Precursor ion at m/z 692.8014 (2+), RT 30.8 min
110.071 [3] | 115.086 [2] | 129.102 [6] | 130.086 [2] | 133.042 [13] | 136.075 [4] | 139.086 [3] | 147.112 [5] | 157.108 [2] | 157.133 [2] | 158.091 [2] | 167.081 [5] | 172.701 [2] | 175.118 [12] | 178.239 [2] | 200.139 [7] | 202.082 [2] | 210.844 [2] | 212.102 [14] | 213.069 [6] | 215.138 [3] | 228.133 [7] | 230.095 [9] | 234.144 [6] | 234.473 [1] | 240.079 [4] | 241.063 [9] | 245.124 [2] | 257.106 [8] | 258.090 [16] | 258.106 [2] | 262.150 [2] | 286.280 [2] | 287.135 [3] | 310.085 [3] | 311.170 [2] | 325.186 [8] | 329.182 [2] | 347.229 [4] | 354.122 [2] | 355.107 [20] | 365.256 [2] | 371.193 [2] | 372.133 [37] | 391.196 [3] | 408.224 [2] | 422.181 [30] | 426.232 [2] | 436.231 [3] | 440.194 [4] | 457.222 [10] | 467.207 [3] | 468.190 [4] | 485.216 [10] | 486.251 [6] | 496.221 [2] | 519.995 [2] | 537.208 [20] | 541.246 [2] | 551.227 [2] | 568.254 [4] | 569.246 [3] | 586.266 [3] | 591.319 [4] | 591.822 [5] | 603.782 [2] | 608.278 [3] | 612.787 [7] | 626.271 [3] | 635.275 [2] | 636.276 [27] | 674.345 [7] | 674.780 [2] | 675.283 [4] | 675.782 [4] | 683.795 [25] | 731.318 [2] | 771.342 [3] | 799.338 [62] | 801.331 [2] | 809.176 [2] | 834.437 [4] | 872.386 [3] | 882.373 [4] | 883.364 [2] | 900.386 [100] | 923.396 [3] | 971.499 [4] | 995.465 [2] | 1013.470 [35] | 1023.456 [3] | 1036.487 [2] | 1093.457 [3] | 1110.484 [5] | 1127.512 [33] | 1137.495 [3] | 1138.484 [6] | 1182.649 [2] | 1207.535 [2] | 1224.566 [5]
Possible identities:
1) C[+57.0215]PNLTYVDC[+57.0215]SR (0.99)
Theoretical neutral mass: 1383.5911 Da
Order taken from the database: none
Annotation: 133.042 -> a(1) | 136.075 -> Y immonium | 157.108 -> y(1)-H2O | 158.091 -> y(1)-NH3 | 175.118 -> y(1) | 200.139 -> int NL-CO | 212.102 -> int PN | 215.138 -> int LT | 228.133 -> int NL | 230.095 -> a(2) | 240.079 -> b(2)-H2O | 245.124 -> y(2)-NH3 | 258.090 -> b(2) | 262.150 -> y(2) | 311.170 -> int NLT-H2O | 325.186 -> int PNL | 329.182 -> int NLT | 354.122 -> b(3)-H2O | 355.107 -> b(3)-NH3 | 372.133 -> b(3) | 422.181 -> y(3) | 426.232 -> int PNLT | 457.222 -> a(4) | 467.207 -> b(4)-H2O | 468.190 -> b(4)-NH3 | 485.216 -> b(4) | 537.208 -> y(4) | 568.254 -> b(5)-H2O | 586.266 -> b(5) | 603.782 -> y(10)-H2O(2+) | 612.787 -> y(10)(2+) | 636.276 -> y(5) | 683.795 -> prec-H2O(2+) | 731.318 -> b(6)-H2O | 799.338 -> y(6) | 882.373 -> y(7)-H2O | 883.364 -> y(7)-NH3 | 900.386 -> y(7) | 995.465 -> y(8)-H2O | 1013.470 -> y(8) | 1110.484 -> y(9)-NH3 | 1127.512 -> y(9) | 1207.535 -> y(10)-NH3 | 1224.566 -> y(10)
Likely interfering peptide: NSPLHDGAMIISK, charge 2, m/z 691.86; its peaks: 147.112 -> y(1) | 202.082 -> b(2) | 234.144 -> y(2) | 347.229 -> y(3) | 834.437 -> y(8) | 923.396 -> b(9) | 971.499 -> y(9) | 1036.487 -> b(10)

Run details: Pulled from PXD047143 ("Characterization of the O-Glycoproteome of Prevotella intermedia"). The sample originates from Prevotella intermedia ATCC 25611 = DSM 20706. Sample details: strain: ATCC 25611. Digested with trypsin. Data acquired on Orbitrap Fusion Lumos.